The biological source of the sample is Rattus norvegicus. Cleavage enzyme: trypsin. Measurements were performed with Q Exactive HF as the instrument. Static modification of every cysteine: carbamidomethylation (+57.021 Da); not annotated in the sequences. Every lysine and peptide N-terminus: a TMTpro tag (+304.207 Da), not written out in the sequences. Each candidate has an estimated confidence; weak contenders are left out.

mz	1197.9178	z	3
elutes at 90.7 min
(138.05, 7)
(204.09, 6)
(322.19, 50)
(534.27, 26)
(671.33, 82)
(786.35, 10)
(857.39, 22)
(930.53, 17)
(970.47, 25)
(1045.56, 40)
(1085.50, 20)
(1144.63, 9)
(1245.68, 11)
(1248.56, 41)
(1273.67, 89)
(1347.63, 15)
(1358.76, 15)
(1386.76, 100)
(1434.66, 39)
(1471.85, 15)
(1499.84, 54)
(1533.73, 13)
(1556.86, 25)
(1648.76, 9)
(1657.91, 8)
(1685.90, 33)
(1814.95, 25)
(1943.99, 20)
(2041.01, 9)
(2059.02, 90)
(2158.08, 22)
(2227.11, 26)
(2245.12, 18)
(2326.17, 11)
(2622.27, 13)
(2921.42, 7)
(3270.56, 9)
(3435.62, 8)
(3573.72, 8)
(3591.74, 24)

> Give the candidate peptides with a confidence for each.
LRPSGDDVELIGEEEDVSVYDIADHPDFR
P(correct): 99%
Could also be: none

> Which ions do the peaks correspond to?
322.19 → y2
534.27 → y4
671.33 → y5
786.35 → y6
857.39 → y7
930.53 → b6
970.47 → y8
1045.56 → b7
1085.50 → y9
1144.63 → b8
1245.68 → a9
1248.56 → y10
1273.67 → b9
1347.63 → y11
1358.76 → a10
1386.76 → b10
1434.66 → y12
1471.85 → a11
1499.84 → b11
1533.73 → y13
1556.86 → b12
1648.76 → y14
1657.91 → a13
1685.90 → b13
1814.95 → b14
1943.99 → b15
2041.01 → b16-H2O
2059.02 → b16
2158.08 → b17
2227.11 → b18-H2O
2245.12 → b18
2326.17 → b19-H2O
2622.27 → b21
2921.42 → b24
3270.56 → b27
3591.74 → parent

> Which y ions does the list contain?
y2, y4, y5, y6, y7, y8, y9, y10, y11, y12, y13 and y14.

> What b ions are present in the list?
b6, b7, b8, b9, b10, b11, b12, b13, b14, b15, b16, b17, b18, b21, b24 and b27.

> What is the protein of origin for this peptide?
(E3-independent) E2 ubiquitin-conjugating enzyme (Ube2o, A0A8I6A0W6), residues 622 to 650.

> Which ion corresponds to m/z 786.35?
mz=786.35; ion=y6; description=the last 6 residues (DHPDFR), charge 1+